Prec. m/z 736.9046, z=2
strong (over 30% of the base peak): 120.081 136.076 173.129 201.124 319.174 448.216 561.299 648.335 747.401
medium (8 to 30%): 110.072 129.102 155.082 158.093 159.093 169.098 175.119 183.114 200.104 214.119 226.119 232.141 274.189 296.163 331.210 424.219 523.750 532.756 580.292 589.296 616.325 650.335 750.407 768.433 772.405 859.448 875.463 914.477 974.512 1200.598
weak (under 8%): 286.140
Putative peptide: [Acetyl]-LDTLIQVSIESGR
Certainty: 99%
Not ruled out: n/a
Mass error: +4.4 ppm | Share of listed intensity explained: 36% | Cleavages seen: 8 of 12 | Protein's organism: Homo sapiens | Observed mass: 1471.795 Da
Interpreted peaks:
  175.12 y1
  232.14 y2
  319.17 y3
  448.22 y4
  561.30 y5
  648.34 y6
  747.40 y7
  875.46 y8
  158.09 y1-NH3

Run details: Sample species: Homo sapiens. Fragmentation | HCD.